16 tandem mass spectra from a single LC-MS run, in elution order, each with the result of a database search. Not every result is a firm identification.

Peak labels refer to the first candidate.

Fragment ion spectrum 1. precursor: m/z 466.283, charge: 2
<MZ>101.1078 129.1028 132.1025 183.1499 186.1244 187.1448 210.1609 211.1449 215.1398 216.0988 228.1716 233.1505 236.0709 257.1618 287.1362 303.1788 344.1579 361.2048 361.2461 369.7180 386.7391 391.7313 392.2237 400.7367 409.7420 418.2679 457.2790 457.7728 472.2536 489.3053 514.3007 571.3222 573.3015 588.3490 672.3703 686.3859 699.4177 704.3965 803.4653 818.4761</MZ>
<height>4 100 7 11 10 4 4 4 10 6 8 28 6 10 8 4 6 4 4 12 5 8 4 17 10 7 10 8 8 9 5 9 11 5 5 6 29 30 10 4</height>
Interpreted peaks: 101.1078: a1; 132.1025: y1; 186.1244: GK internal; 210.1609: b2-H2O; 211.1449: b2-NH3; 215.1398: y2-H2O; 216.0988: SQ internal; 228.1716: b2; 233.1505: y2; 257.1618: AGK internal; 287.1362: SQA internal; 344.1579: SQAG internal; 361.2461: y3; 391.7313: b8-H2O^2+; 392.2237: b8-NH3^2+; 400.7367: b8^2+; 418.2679: y4; 457.2790: prec-H2O^2+; 457.7728: prec-NH3^2+; 489.3053: y5; 514.3007: b5; 571.3222: b6; 686.3859: y7-H2O; 699.4177: b7; 704.3965: y7; 803.4653: y8
Match: KVSQAGKTL, 99%
Modified residues: none
Organism: Homo sapiens
Precursor neutral mass: 930.551 Da

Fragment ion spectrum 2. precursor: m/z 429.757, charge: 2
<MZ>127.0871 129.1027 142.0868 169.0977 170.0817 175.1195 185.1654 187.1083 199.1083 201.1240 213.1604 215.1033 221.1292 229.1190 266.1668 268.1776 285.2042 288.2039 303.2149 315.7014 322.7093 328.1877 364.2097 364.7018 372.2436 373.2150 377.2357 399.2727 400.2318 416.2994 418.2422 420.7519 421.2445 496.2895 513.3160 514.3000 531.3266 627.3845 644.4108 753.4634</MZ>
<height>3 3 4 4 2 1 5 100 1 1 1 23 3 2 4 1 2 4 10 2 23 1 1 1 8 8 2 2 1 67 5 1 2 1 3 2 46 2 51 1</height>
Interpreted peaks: 185.1654: VL-CO internal; 187.1083: a2; 201.1240: LD-CO internal; 213.1604: VL internal; 215.1033: b2; 229.1190: LD internal; 266.1668: y4^2+; 285.2042: KR internal; 288.2039: y2; 322.7093: y5^2+; 328.1877: b3; 364.2097: b6^2+; 372.2436: y6^2+; 399.2727: y3-NH3; 400.2318: DKR internal; 416.2994: y3; 420.7519: prec-H2O^2+; 421.2445: prec-NH3^2+; 513.3160: y4-H2O; 514.3000: y4-NH3; 531.3266: y4; 627.3845: y5-NH3; 644.4108: y5
Match: DVLDKRL, 99%
Modified residues: none
Organism: Homo sapiens
Precursor neutral mass: 857.499 Da

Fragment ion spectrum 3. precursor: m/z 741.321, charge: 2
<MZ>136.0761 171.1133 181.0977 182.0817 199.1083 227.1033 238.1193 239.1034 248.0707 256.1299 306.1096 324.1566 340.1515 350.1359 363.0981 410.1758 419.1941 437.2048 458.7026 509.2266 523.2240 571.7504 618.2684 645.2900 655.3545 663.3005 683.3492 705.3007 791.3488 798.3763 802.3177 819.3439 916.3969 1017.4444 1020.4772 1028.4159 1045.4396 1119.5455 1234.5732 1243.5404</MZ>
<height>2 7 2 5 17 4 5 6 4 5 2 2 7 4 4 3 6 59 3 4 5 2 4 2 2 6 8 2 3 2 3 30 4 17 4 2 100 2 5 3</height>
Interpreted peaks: 136.0761: immonium Y; 171.1133: PT-CO internal; 181.0977: PT-H2O internal; 182.0817: y1; 199.1083: PT internal; 227.1033: PE internal; 238.1193: PTG-H2O internal; 239.1034: y2; 248.0707: b2; 256.1299: PTG internal; 324.1566: PEP internal; 340.1515: y3; 363.0981: b3; 410.1758: b7^2+; 419.1941: y4-H2O; 437.2048: y4; 458.7026: b8^2+; 523.2240: b9^2+; 571.7504: b10^2+; 618.2684: b5; 645.2900: y6-H2O; 663.3005: y6; 705.3007: b6; 791.3488: a7; 802.3177: b7-NH3; 819.3439: b7; 916.3969: b8; 1017.4444: a9; 1020.4772: y9; 1028.4159: b9-NH3; 1045.4396: b9; 1119.5455: y10; 1234.5732: y11; 1243.5404: b11
Match: SC(cam)DVRSNPEPTGY, 99%
Modified residues: carbamidomethylation on C2
Organism: Homo sapiens
Precursor neutral mass: 1480.627 Da

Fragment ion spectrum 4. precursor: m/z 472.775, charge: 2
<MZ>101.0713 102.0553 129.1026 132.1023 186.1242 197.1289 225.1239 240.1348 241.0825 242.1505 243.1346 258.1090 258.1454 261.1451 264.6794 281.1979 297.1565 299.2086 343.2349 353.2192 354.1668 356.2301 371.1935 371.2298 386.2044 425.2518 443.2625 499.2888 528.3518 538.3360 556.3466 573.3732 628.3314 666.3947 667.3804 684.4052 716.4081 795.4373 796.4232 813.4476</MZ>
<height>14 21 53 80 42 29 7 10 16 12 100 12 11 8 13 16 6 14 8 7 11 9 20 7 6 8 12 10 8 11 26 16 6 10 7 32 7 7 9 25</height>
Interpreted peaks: 101.0713: immonium Q; 102.0553: immonium E; 132.1023: y1; 186.1242: b2; 240.1348: LGS-H2O internal; 242.1505: LQ internal; 243.1346: y2-H2O; 258.1090: QE internal; 258.1454: LGS internal; 261.1451: y2; 281.1979: b3-H2O; 299.2086: b3; 356.2301: b4; 371.1935: y3-H2O; 371.2298: LGSL internal; 386.2044: GSLQ internal; 425.2518: b5-H2O; 443.2625: b5; 528.3518: a6; 538.3360: b6-H2O; 556.3466: b6; 628.3314: y6-H2O; 666.3947: b7-H2O; 667.3804: b7-NH3; 684.4052: b7; 795.4373: b8-H2O; 796.4232: b8-NH3; 813.4476: b8
Match: GKLGSLQEL, 99%
Modified residues: none
Organism: Homo sapiens
Precursor neutral mass: 943.535 Da

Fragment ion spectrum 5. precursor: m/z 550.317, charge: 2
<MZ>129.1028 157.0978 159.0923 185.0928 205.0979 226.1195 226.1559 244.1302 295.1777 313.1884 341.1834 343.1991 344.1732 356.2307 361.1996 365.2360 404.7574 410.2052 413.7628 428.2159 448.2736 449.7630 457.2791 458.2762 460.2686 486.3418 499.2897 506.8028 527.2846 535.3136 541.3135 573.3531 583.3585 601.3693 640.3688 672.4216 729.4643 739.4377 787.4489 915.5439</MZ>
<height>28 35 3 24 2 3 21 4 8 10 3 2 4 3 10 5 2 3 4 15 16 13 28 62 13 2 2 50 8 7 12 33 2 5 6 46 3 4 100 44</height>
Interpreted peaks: 157.0978: a2; 159.0923: immonium W; 185.0928: b2; 205.0979: y1; 226.1559: PK internal; 244.1302: KD internal; 295.1777: b3-H2O; 313.1884: b3; 341.1834: PKD internal; 343.1991: KDV internal; 344.1732: y2-NH3; 361.1996: y2; 410.2052: b4-H2O; 428.2159: b4; 448.2736: b8^2+; 449.7630: y7-NH3^2+; 458.2762: y7^2+; 460.2686: y3; 499.2897: a5; 506.8028: y8^2+; 527.2846: b5; 541.3135: prec-H2O^2+; 573.3531: y4; 640.3688: b6; 672.4216: y5; 739.4377: b7; 787.4489: y6; 915.5439: y7
Match: SPKDVLVRW, 99%
Modified residues: none
Precursor neutral mass: 1098.619 Da

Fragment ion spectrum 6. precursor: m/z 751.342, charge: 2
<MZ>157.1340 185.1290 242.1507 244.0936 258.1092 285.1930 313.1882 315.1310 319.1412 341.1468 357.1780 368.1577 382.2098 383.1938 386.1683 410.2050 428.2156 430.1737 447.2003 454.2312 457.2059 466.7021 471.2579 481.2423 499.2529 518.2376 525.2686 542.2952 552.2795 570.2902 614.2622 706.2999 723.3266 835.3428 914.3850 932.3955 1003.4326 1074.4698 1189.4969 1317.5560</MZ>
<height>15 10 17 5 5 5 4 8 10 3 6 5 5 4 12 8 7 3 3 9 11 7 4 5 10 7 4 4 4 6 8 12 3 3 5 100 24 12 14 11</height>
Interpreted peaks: 157.1340: a2; 185.1290: b2; 242.1507: b3; 244.0936: GAD internal; 258.1092: ADA internal; 285.1930: a4; 313.1882: b4; 315.1310: GADA internal; 319.1412: y2; 357.1780: LGAD internal; 410.2050: b5-H2O; 428.2156: b5; 430.1737: y3-NH3; 447.2003: y3; 466.7021: y8^2+; 471.2579: a6; 481.2423: b6-H2O; 499.2529: b6; 518.2376: y4; 542.2952: a7; 552.2795: b7-H2O; 570.2902: b7; 614.2622: PEGMAQ internal; 706.2999: y6; 835.3428: y7; 914.3850: y8-H2O; 932.3955: y8; 1003.4326: y9; 1074.4698: y10; 1189.4969: y11; 1317.5560: y13
Match: ALGADAAPEGMAQHY, 99%
Modified residues: none
Organism: Homo sapiens
Precursor neutral mass: 1500.669 Da

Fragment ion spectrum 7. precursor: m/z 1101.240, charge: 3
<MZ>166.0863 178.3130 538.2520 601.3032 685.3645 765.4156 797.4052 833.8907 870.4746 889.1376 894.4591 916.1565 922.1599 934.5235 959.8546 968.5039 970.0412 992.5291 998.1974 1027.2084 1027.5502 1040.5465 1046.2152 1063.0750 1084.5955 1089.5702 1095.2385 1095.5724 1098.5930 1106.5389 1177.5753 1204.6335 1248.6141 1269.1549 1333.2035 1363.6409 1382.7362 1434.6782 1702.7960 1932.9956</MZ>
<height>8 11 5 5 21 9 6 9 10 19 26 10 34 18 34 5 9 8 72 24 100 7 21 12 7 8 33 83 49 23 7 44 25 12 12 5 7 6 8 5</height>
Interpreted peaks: 166.0863: y1; 538.2520: y5; 685.3645: b13^2+; 765.4156: y7; 870.4746: b17^2+; 894.4591: y8; 934.5235: b18^2+; 970.0412: b19^2+; 1027.5502: b20^2+; 1063.0750: b21^2+; 1095.2385: prec-H2O^3+; 1095.5724: prec-NH3^3+; 1098.5930: b11; 1106.5389: y10; 1177.5753: y11; 1204.6335: b24^2+; 1248.6141: y12; 1269.1549: b25^2+; 1333.2035: b26^2+; 1363.6409: y13; 1382.7362: b27^2+; 1434.6782: y14; 1932.9956: y19
Match: VAVEERKAAGSRDVSLAKADAAPDEKVLDSGF, 90%
Modified residues: none
Organism: Homo sapiens
Precursor neutral mass: 3300.698 Da

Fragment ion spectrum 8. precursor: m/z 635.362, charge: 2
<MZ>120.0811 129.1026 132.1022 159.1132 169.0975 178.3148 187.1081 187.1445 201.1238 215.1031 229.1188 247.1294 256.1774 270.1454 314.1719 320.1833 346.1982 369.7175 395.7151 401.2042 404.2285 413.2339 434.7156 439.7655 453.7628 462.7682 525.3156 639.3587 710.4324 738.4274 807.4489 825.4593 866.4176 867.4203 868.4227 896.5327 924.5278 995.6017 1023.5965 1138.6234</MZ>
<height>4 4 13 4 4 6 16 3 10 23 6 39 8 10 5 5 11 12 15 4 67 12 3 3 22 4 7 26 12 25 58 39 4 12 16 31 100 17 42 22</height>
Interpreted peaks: 132.1022: y1; 159.1132: VS-CO internal; 169.0975: VS-H2O internal; 187.1081: VS internal; 215.1031: VD internal; 229.1188: y2-H2O; 247.1294: y2; 256.1774: b2; 270.1454: PTA internal; 314.1719: VVD internal; 320.1833: b6^2+; 346.1982: y3; 369.7175: b7^2+; 401.2042: SVVD internal; 404.2285: b8-H2O^2+; 413.2339: b8^2+; 453.7628: b9-H2O^2+; 462.7682: b9^2+; 525.3156: b5; 639.3587: b6; 710.4324: a7; 738.4274: b7; 807.4489: b8-H2O; 825.4593: b8; 896.5327: a9; 924.5278: b9; 995.6017: a10; 1023.5965: b10; 1138.6234: b11
Match: RVPTANVSVVDL, 99%
Modified residues: none
Organism: Homo sapiens
Precursor neutral mass: 1268.709 Da

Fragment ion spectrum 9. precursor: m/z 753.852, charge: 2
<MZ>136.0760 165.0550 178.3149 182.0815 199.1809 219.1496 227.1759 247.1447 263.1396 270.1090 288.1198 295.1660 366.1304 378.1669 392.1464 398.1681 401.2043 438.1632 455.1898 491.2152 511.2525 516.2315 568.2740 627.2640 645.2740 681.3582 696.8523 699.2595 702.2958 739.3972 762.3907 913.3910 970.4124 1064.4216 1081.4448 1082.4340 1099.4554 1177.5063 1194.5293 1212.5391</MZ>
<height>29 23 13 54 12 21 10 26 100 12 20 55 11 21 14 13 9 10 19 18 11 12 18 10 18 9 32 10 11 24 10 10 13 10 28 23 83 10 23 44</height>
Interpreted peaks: 136.0760: immonium Y; 182.0815: y1; 199.1809: II-CO internal; 227.1759: II internal; 270.1090: b3-H2O; 288.1198: b3; 295.1660: y2; 398.1681: EGPN internal; 401.2043: b4; 511.2525: PNGEI internal; 516.2315: b5; 627.2640: b6-H2O; 645.2740: b6; 702.2958: b7; 913.3910: b9; 970.4124: b10; 1081.4448: b11-H2O; 1082.4340: b11-NH3; 1099.4554: b11; 1194.5293: b12-H2O; 1212.5391: b12
Match: ATDLDEGPNGEIIY, 99%
Modified residues: none
Organism: Homo sapiens
Precursor neutral mass: 1505.689 Da

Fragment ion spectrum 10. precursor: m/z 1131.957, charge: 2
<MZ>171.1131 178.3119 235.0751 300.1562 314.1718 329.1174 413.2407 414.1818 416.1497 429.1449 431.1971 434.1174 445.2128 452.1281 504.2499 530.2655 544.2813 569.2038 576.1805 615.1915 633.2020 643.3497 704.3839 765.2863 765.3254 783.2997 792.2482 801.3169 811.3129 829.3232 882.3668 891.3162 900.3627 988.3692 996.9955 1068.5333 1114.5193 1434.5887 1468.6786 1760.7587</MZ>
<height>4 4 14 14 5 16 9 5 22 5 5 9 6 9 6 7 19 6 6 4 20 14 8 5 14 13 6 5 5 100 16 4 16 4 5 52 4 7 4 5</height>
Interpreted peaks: 171.1131: b2; 235.0751: SM(ox) internal; 300.1562: b3; 314.1718: AEI internal; 329.1174: y2; 413.2407: b4; 414.1818: PVGC(cam) internal; 416.1497: y3; 445.2128: AEIM internal; 452.1281: GC(cam)SM(ox) internal; 544.2813: b5; 569.2038: y5-CH4SO; 576.1805: y4; 615.1915: y5-H2O; 633.2020: y5; 643.3497: b6; 765.3254: y7-CH4SO; 811.3129: y7-H2O; 829.3232: y7; 900.3627: y8; 1434.5887: b13
Match: VAEIMVSDQDDC(cam)APVGC(cam)SM(ox)Y, 99%
Modified residues: carbamidomethylation on C12, carbamidomethylation on C17 and oxidation on M19
Organism: Homo sapiens
Precursor neutral mass: 2261.899 Da

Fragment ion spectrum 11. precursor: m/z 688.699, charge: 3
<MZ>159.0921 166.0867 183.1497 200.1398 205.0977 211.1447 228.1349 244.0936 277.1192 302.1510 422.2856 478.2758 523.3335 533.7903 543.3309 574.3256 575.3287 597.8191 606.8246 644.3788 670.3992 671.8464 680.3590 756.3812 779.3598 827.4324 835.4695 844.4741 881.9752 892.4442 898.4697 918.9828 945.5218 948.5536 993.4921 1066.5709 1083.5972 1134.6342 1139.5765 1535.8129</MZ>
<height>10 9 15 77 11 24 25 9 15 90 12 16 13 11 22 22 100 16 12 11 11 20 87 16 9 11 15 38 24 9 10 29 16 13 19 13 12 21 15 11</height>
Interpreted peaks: 159.0921: immonium W; 200.1398: a2; 205.0977: y1; 228.1349: b2; 302.1510: y2; 543.3309: PKIGF internal; 844.4741: y7; 881.9752: b15^2+; 918.9828: y15^2+; 945.5218: y8
Match: NIYEKDDKLTPKIGFPW, 90%
Modified residues: none
Organism: Homo sapiens
Precursor neutral mass: 2063.075 Da

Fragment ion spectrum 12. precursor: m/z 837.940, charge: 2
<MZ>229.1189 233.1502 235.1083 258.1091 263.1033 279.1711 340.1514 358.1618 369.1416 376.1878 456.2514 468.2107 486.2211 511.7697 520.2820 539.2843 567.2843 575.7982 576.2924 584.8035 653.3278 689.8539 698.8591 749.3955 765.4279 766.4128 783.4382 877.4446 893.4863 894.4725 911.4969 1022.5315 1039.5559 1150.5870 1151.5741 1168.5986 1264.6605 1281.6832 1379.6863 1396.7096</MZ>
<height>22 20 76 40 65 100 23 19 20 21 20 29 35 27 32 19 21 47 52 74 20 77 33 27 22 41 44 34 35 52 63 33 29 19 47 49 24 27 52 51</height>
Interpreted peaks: 229.1189: LD internal; 235.1083: DF-CO internal; 258.1091: QE internal; 263.1033: DF internal; 279.1711: y2; 340.1514: EID-H2O internal; 358.1618: EID internal; 376.1878: y3-H2O; 456.2514: b8^2+; 486.2211: QEID internal; 511.7697: b9-NH3^2+; 520.2820: b9^2+; 539.2843: b5-NH3; 575.7982: b10-H2O^2+; 576.2924: b10-NH3^2+; 584.8035: b10^2+; 653.3278: b6-NH3; 689.8539: b12-H2O^2+; 698.8591: b12^2+; 765.4279: b7-H2O; 766.4128: b7-NH3; 783.4382: b7; 893.4863: b8-H2O; 894.4725: b8-NH3; 911.4969: b8; 1022.5315: b9-NH3; 1039.5559: b9; 1150.5870: b10-H2O; 1151.5741: b10-NH3; 1168.5986: b10; 1264.6605: b11-NH3; 1281.6832: b11; 1379.6863: b12-NH3; 1396.7096: b12
Match: QAKLDNLQQEIDFL, 90%
Modified residues: none
Organism: Homo sapiens
Precursor neutral mass: 1673.865 Da

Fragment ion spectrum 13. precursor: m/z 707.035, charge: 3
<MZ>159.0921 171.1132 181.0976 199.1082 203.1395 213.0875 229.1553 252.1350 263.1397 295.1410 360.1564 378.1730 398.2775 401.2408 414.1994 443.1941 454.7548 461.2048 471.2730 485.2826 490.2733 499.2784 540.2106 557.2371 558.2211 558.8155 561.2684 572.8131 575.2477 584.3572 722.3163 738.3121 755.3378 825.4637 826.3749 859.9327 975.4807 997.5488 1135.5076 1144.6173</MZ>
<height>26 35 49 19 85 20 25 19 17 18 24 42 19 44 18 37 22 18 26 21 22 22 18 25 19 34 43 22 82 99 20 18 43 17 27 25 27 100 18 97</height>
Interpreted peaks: 159.0921: immonium W; 171.1132: b2; 181.0976: PT-H2O internal; 199.1082: PT internal; 203.1395: y2; 213.0875: PD internal; 360.1564: FPD internal; 398.2775: b4; 401.2408: y4; 414.1994: TNPT internal; 454.7548: b9-H2O^2+; 461.2048: PDFT internal; 471.2730: GKVW internal; 490.2733: b10-H2O^2+; 499.2784: b10^2+; 561.2684: PGSTAF internal; 572.8131: b11^2+; 575.2477: PDFTN internal; 584.3572: b5; 825.4637: b8; 859.9327: b16^2+; 975.4807: y9; 997.5488: b10; 1144.6173: b11
Match: IGKVWPGSTAFPDFTNPTAL, 90%
Modified residues: none
Organism: Homo sapiens
Precursor neutral mass: 2118.083 Da

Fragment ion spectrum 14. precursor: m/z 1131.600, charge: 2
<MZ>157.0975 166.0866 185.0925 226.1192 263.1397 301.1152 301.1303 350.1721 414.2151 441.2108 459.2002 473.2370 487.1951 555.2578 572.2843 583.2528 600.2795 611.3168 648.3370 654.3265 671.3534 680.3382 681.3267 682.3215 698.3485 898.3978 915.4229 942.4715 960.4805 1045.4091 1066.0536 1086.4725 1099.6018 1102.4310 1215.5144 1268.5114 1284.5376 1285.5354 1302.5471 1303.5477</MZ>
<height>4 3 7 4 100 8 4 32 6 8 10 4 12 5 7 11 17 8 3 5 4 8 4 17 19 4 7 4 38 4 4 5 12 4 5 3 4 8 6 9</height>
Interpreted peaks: 572.2843: b11-H2O^2+; 1066.0536: b20^2+; 1099.6018: prec-CH4SO^2+
Match: SM(ox)SLLEDKGLAEVSKVAEQVL, 60%
Precursor neutral mass: 2261.185 Da

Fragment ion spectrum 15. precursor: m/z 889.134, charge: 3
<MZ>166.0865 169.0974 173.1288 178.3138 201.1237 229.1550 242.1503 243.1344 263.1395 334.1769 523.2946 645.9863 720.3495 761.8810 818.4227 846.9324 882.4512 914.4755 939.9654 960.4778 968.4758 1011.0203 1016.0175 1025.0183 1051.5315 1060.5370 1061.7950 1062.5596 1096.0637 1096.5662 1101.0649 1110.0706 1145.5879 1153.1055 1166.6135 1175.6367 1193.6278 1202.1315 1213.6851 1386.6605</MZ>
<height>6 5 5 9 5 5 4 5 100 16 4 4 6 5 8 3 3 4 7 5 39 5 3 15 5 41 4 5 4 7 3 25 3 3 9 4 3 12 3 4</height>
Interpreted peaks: 166.0865: y1; 169.0974: AP internal; 173.1288: a2; 201.1237: b2; 242.1503: IGA internal; 243.1344: EL internal; 263.1395: y2; 334.1769: y3; 761.8810: b14^2+; 818.4227: b15^2+; 846.9324: b16^2+; 882.4512: b17^2+; 939.9654: b18^2+; 968.4758: b19^2+; 1016.0175: b20-H2O^2+; 1025.0183: b20^2+; 1051.5315: b21-H2O^2+; 1060.5370: b21^2+; 1096.0637: y22-NH3^2+; 1096.5662: b10-H2O; 1101.0649: b22-H2O^2+; 1110.0706: b22^2+; 1166.6135: b23^2+; 1193.6278: b24-NH3^2+; 1202.1315: b24^2+
Match: SLKESQELAQHAAEIGADGIAVIAPF, 99%
Modified residues: none
Organism: Homo sapiens
Precursor neutral mass: 2664.380 Da

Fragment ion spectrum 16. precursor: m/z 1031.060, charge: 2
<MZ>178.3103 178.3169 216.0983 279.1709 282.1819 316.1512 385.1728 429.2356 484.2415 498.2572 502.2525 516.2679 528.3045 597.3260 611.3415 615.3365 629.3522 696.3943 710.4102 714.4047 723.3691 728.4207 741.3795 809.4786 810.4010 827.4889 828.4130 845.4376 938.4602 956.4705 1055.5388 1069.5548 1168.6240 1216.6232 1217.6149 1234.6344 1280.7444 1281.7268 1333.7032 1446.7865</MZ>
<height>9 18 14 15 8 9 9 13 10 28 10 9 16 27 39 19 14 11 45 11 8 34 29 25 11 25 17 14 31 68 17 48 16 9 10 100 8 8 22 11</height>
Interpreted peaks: 216.0983: SQ internal; 279.1709: y2; 282.1819: b3-H2O; 316.1512: ISD internal; 429.2356: ISDL internal; 484.2415: b5-H2O; 502.2525: b5; 597.3260: b6-H2O; 615.3365: b6; 710.4102: b7-H2O; 728.4207: b7; 809.4786: b8-H2O; 827.4889: b8; 1216.6232: y11-H2O; 1217.6149: y11-NH3; 1234.6344: y11; 1280.7444: b12; 1333.7032: y12; 1446.7865: y13
Match: VSISDLLVPKDLGTESQIF, 90%
Modified residues: none
Organism: Homo sapiens
Precursor neutral mass: 2060.105 Da

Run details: The sample was obtained from Homo sapiens. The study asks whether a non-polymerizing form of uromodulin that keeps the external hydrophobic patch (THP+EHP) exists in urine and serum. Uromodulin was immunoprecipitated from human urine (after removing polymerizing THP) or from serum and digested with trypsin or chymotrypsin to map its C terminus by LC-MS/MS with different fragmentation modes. Proteins were cut into peptides with chymotrypsin. Precursor fragmentation: HCD.